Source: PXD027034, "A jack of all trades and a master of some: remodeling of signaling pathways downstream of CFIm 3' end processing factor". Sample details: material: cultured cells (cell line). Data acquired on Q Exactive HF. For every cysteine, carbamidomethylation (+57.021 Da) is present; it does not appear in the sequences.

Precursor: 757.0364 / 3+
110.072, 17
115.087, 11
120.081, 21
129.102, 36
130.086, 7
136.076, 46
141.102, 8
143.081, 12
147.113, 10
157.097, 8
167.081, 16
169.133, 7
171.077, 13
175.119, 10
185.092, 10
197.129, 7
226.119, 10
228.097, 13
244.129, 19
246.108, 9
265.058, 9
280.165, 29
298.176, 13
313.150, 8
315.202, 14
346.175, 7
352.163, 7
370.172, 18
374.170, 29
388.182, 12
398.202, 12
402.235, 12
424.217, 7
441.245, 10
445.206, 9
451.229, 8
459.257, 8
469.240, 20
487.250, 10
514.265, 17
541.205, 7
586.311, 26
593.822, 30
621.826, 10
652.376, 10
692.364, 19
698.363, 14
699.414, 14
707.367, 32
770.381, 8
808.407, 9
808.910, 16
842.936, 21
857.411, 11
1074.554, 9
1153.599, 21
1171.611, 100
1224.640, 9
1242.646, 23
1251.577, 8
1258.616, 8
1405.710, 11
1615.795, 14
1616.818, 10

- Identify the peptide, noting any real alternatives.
  AATSGVPS[+79.9663]IYAPSTYAHLSPAK (confidence 98%)

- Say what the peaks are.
  147.113 y1
315.202 y3
402.235 y4
652.376 y6
1074.554 y10
1171.611 y11
586.311 y11^2
1242.646 y12
621.826 y12^2
1405.710 y13
143.081 b2
244.129 b3
388.182 b5
487.250 b6
129.102 y1-H2O
130.086 y1-NH3
298.176 y3-NH3
1153.599 y11-H2O
1224.640 y12-H2O
842.936 y16-H3PO4^2
226.119 b3-H2O
313.150 b4-H2O
370.172 b5-H2O
469.240 b6-H2O
115.087 a2
459.257 a6
157.097 int GV
167.081 int PS-H2O
169.133 int VP-CO
185.092 int PS
197.129 int VP
228.097 int TSG-H2O
246.108 int TSG
265.058 int PS[+79.9663]
541.205 int PS[+79.9663]IY
110.072 Imm-H
136.076 Imm-Y

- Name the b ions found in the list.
  b2, b3, b5 and b6.

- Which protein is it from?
  Lipolysis-stimulated lipoprotein receptor (LSR, Q86X29), residues 314 to 335.

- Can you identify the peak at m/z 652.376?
  m/z 652.376 is y6: the last 6 residues (HLSPAK), charge 1+.